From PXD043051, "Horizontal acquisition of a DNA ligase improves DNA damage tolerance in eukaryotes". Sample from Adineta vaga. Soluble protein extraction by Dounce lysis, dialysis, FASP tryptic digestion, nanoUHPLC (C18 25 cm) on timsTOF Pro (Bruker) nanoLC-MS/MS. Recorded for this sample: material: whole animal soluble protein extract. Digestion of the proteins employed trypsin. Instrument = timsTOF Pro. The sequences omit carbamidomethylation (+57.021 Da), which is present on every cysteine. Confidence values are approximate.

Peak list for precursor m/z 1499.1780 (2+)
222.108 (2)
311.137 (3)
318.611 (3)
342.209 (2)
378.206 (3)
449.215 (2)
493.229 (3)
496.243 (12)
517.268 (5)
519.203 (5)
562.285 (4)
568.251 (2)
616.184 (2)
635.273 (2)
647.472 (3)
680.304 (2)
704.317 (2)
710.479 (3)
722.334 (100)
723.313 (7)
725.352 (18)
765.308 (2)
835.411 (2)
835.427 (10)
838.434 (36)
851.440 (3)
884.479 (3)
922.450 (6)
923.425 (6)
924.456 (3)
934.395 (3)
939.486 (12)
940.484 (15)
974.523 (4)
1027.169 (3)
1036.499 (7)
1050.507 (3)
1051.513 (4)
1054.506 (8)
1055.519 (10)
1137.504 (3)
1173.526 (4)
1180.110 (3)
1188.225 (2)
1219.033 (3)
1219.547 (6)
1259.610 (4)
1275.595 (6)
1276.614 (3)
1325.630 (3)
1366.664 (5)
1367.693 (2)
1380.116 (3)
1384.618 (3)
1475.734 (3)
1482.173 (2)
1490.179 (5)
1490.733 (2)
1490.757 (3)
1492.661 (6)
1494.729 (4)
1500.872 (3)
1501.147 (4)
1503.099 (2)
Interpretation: not identified
Observed mass: 2996.341 Da